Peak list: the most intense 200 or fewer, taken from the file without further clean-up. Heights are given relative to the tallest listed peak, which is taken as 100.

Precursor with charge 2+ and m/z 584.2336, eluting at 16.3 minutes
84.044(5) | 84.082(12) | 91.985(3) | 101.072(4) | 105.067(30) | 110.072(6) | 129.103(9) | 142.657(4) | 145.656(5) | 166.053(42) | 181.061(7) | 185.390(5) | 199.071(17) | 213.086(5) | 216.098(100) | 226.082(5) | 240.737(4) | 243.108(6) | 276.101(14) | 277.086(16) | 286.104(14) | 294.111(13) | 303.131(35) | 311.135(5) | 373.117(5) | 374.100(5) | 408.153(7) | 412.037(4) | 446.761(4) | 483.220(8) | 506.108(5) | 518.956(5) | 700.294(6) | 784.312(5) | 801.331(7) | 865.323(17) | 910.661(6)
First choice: SQSPGSSENQM[Oxidation] (99%)
Molecular formula: C43H70N14O22S; Matched intensity: 66%; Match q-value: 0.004; Protein match: Transforming acidic coiled-coil-containing protein 3 (TACC3, Q9Y6A5); Residues: 158-168; Protein's organism: Homo sapiens; Observed mass: 1166.453 Da; Order not fixed by the main ion series: S1-Q2, P4-E8
Ion assignments: 166.053 y1, 294.111 y2, 408.153 y3, 865.323 y8, 216.098 b2, 303.131 b3, 276.101 y2-18, 277.086 y2-17, 801.331 y8-64, 199.071 b2-17, 286.104 b3-17, 243.108 int NQ, 84.044 E-18 immonium, 101.072 Q immonium

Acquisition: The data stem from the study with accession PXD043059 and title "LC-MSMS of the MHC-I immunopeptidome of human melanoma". The sample material stems from Homo sapiens. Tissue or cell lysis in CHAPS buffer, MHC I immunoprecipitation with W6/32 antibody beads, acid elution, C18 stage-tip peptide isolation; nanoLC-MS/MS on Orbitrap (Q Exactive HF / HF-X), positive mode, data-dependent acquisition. Experimental condition: extract: MHC class I immunoprecipitated peptides. Digestion protocol: none (no protease).